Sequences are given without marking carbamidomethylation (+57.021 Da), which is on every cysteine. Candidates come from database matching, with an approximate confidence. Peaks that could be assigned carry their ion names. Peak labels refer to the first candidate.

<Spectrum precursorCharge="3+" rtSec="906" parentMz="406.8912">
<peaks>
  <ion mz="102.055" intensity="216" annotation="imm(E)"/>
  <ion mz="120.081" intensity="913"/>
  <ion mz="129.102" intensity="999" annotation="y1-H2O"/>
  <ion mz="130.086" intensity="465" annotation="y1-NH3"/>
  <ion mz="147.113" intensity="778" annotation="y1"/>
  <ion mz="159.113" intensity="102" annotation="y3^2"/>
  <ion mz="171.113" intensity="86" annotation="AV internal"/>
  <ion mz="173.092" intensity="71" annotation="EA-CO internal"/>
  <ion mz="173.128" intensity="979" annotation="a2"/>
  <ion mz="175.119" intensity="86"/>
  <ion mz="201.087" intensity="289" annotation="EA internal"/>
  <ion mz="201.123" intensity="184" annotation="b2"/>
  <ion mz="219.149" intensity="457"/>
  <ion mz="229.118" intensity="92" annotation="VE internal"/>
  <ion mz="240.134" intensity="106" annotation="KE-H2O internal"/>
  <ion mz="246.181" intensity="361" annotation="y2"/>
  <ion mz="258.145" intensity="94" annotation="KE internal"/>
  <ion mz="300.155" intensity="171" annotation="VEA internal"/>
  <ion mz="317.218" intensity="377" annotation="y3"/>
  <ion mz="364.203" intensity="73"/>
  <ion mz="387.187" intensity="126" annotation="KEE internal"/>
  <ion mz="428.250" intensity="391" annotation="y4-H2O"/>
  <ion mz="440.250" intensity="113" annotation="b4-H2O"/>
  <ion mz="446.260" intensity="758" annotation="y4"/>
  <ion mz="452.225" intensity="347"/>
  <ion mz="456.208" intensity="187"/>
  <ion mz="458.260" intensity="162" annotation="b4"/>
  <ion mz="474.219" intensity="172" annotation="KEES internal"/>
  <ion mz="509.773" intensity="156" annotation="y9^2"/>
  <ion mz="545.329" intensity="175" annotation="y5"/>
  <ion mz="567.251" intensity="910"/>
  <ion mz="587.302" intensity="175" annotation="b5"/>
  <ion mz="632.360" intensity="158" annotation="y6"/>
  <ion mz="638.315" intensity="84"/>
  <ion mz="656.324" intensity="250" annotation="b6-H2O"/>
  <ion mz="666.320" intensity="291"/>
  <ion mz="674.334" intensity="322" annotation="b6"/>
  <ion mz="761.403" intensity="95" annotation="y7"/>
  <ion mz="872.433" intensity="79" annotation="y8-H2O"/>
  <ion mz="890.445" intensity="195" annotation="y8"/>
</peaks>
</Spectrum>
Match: SLKEESVEAVK [99%]
Modifications: none
Calculated mass: 1217.6503 Da
Precursor mass error: +1.2 ppm
Protein: Nestin (NES, P48681)
Neutral mass: 1217.652 Da

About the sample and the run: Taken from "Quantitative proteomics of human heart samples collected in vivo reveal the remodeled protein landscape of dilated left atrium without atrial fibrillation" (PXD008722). organism=Homo sapiens. Peptides were produced with trypsin as the protease. Measured on Q Exactive (HCD).